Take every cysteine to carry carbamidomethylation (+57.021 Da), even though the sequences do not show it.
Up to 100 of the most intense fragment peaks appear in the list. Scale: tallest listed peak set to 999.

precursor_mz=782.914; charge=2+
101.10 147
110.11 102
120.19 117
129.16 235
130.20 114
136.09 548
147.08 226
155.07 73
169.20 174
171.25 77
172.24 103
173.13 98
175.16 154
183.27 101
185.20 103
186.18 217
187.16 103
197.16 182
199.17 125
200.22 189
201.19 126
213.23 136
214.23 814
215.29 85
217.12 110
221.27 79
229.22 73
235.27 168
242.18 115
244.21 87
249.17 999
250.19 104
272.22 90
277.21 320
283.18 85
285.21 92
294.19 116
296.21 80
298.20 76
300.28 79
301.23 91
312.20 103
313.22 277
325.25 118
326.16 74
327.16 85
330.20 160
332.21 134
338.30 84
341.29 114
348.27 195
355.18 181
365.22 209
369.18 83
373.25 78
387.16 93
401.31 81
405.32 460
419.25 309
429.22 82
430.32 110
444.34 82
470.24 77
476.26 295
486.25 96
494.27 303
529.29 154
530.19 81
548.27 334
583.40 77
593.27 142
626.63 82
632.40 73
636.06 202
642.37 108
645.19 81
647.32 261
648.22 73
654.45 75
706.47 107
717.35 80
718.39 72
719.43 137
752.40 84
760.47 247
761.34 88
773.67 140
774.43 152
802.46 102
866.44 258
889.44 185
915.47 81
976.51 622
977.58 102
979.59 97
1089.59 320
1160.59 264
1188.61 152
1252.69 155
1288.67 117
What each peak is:
mz,ion
129.16,y1-H2O
147.08,y1
249.17,a2
277.21,b2
332.21,y3
387.16,b3-H2O
405.32,b3
419.25,y4
476.26,b4
548.27,y5
647.32,y6
648.22,y6 iso1
760.47,y7
761.34,y7 iso1
889.44,y8
976.51,y9
977.58,y9 iso1
1089.59,y10
1160.59,y11
1288.67,y12
Sequence: YIQALSEIVESGQK [secure, 99%]
Molecular formula: C69H113N17O24; Monoisotopic mass: 1563.8144 Da; Intensity explained: 35%; Bonds covered: 11 of 13; Measured neutral mass: 1563.813 Da

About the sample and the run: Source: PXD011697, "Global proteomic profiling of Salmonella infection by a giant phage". For digestion, trypsin was used. Instrument | Orbitrap Fusion Lumos. Low-resolution MS/MS; allow 0.5 m/z on fragment masses.